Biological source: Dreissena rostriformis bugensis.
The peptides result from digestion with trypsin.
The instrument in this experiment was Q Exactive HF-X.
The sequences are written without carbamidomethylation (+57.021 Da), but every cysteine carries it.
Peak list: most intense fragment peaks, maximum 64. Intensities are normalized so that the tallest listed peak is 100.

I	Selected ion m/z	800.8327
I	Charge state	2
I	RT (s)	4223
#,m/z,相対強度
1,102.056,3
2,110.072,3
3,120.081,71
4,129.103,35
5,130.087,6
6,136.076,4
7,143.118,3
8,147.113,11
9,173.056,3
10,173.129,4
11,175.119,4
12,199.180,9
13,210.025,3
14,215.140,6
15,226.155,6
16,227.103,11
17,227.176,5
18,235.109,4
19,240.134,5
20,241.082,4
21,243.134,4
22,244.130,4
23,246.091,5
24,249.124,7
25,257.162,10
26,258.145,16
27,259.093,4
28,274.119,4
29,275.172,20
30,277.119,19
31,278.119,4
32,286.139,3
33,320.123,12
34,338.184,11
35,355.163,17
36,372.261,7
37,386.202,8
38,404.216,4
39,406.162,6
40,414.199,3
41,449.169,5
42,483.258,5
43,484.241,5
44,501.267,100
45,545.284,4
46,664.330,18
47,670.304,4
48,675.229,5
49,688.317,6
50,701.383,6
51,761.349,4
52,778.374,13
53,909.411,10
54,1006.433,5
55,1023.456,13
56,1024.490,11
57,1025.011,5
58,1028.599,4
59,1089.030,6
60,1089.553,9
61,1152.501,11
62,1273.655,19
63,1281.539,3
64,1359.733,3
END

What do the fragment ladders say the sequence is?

Precursor m/z 800.8327 at 2+ works out to 1599.651 Da neutral mass.

y series from the C-terminal end, starting value H2O + H+ (19.018):
y1 147.113: +128.095 = K
y2 275.172: +128.059 = Q
y3 404.216: +129.044 = E
y4 501.267: +97.051 = P
y5 664.330: +163.063 = Y
y6 778.374: +114.044 = N
y7 909.411: +131.037 = M
y8 1023.456: +114.045 = N
y9 1152.501: +129.045 = E
y10 1281.539: +129.038 = E
Remainder from the last y ion to MH+: 319.12 = a stretch of undetermined residues

Here is the b series, read from the N-terminus and starting from a proton (1.007):
b2 173.056: +172.049 = a gap, perhaps D + G
b3 320.123: +147.067 = F
b4 449.169: +129.046 = E

From these steps alone: {172.049}FEENMNYPEQK.

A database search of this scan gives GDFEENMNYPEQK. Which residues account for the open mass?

Gap 172.049 -> GD (172.048)
Its calculated mass is 1599.651 Da, and the precursor gives 1599.651.

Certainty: confident, 99%
Peaks accounted for: 102.056 imm(E), 120.081 imm(F), 129.103 y1-H2O, 130.087 y1-NH3, 136.076 imm(Y), 147.113 y1, 173.056 b2, 227.103 int(PE), 241.082 int(EE-H2O), 246.091 int(NM), 249.124 int(FE-CO), 257.162 y2-H2O, 258.145 y2-NH3, 259.093 int(EE), 275.172 y2, 277.119 int(FE), 320.123 b3, 355.163 int(PEQ), 386.202 y3-H2O, 404.216 y3, 406.162 int(FEE), 449.169 b4, 483.258 y4-H2O, 484.241 y4-NH3, 501.267 y4, 664.330 y5, 675.229 b6-NH3, 761.349 y6-NH3, 778.374 y6, 909.411 y7, 1006.433 y8-NH3, 1023.456 y8, 1152.501 y9, 1281.539 y10